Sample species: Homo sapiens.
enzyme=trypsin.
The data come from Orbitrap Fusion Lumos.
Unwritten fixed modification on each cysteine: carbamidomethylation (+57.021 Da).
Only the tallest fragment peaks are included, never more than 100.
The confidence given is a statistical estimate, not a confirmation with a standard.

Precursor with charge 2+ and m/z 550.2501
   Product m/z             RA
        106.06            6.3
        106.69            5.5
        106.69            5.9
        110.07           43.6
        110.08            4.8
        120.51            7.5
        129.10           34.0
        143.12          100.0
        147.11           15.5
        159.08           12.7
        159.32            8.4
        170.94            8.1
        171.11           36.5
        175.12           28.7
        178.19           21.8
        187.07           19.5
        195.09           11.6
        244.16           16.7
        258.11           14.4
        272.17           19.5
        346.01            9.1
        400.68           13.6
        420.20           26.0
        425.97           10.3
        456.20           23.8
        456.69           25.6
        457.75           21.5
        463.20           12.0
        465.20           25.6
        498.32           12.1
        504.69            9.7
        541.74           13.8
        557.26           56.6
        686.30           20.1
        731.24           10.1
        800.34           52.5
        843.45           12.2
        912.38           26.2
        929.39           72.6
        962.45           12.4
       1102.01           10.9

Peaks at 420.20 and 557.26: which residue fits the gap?
The separation is 137.06, consistent with histidine (H) at residue mass 137.06.

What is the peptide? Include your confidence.
1. AVENEHMNR | very strong, 99%

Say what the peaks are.
175.12 -> y1, 420.20 -> y3, 557.26 -> y4, 686.30 -> y5, 800.34 -> y6, 400.68 -> y6^2+, 929.39 -> y7, 465.20 -> y7^2+, 171.11 -> b2, 463.20 -> b8^2+, 912.38 -> y7-NH3, 456.20 -> y7-H2O^2+, 456.69 -> y7-NH3^2+, 143.12 -> a2, 541.74 -> precursor-NH3^2+, 110.07 -> imm(H)

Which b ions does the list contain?
b2 and b8.